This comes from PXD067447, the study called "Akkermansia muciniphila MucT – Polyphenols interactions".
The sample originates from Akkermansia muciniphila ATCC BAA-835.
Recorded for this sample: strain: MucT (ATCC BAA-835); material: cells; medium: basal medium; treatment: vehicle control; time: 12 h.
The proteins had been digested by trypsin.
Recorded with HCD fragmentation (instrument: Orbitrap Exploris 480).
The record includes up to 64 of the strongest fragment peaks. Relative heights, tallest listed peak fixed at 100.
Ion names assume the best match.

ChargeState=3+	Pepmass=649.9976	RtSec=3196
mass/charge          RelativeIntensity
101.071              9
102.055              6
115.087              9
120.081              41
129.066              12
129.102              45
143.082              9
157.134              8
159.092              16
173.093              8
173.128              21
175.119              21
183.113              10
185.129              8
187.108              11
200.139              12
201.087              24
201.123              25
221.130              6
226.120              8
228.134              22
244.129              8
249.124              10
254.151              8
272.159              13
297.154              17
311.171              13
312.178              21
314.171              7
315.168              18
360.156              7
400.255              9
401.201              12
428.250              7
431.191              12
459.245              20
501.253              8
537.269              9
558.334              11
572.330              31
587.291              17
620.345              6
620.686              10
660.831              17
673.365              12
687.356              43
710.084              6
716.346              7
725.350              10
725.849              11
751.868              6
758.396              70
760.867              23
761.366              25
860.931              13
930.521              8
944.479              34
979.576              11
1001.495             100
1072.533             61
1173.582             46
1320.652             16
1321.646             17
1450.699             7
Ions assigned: 175.12: y1 +R, 312.18: y2 +H, 459.25: y3 +F, 572.33: y4 +L, 687.36: y5 +D, 758.40: y6 +A, 944.48: y7 +W, 1001.50: y8 +G, 501.25: y8^2+, 1072.53: y9 +A, 1173.58: y10 +T, 587.29: y10^2+, 1320.65: y11 +F, 660.83: y11^2+, 725.35: y12^2+ +E, 760.87: y13^2+ +A, 860.93: y15^2+ +SL, 129.07: b2 +AG, 228.13: b3 +V, 315.17: b4 +S, 428.25: b5 +L, 716.35: y12-18^2+, 751.87: y13-18^2+, 297.15: b4-18, 101.07: a2, 200.14: a3, 400.26: a5, 157.13: internal-LA-28, 173.09: internal-TA, 173.13: internal-SL-28, 183.11: internal-SL-18, 185.13: internal-LA, 187.11: internal-VS, 201.09: internal-AE, 201.12: internal-SL, 221.13: internal-FT-28, 226.12: internal-GVS-18, 244.13: internal-GVS, 249.12: internal-FT, 254.15: internal-SLA-18, 272.16: internal-SLA, 314.17: internal-LAE, 401.20: internal-SLAE, 102.06: immonium E, 120.08: immonium F, 159.09: immonium W, 725.85: y12^2+ M+1, 761.37: y13^2+ M+1, 1321.65: y11 M+1
Best hit: AGVSLAEFTAGWADLFHR (prob. 0.99)
Modified residues: none
Elemental formula: C90H130N24O25
Matched intensity: 85%
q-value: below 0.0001
From protein: Cysteine--tRNA ligase (cysS, B2UQX2)
Species: Akkermansia muciniphila
Observed mass: 1946.971 Da